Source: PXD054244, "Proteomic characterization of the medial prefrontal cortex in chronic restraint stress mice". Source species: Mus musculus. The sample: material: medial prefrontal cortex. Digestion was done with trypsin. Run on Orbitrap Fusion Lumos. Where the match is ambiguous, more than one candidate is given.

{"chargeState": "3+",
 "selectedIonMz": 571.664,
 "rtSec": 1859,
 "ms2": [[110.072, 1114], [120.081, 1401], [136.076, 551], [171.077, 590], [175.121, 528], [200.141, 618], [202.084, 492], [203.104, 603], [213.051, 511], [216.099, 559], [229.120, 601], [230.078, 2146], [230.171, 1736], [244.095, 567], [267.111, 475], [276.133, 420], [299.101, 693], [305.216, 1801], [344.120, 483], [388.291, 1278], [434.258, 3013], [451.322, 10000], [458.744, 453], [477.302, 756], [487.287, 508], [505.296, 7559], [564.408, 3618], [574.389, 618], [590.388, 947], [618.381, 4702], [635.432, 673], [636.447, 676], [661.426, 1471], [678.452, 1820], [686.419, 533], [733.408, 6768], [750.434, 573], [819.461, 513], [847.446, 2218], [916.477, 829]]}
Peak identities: y1 +K(+304.21) = 451.32, y2 +L = 564.41, y3 +N = 678.45, b1 +(+304.21)-E = 434.26, b2 +A = 505.30, b3 +L = 618.38, b4 +D = 733.41, b5 +N = 847.45, y3-17 = 661.43, b2-18 = 487.29, b6-18 = 916.48, a2 = 477.30, a3 = 590.39, a5 = 819.46, int. NS = 202.08, int. TN = 216.10, int. LD = 229.12, int. DN = 230.08, intact tag = 305.22
Match: (+304.21)-EALDNSTNLK(+304.21)
Estimated probability: 99%
PTMs: a TMTpro tag on the N-terminus and a TMTpro tag on K10; Elemental formula: C61[13C]14H127N15[15N]4O25; Monoisotopic mass: 1711.9602 Da; Intensity explained: 77%; Cleavages seen: 8 of 9; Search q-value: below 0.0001; Protein's organism: Mus musculus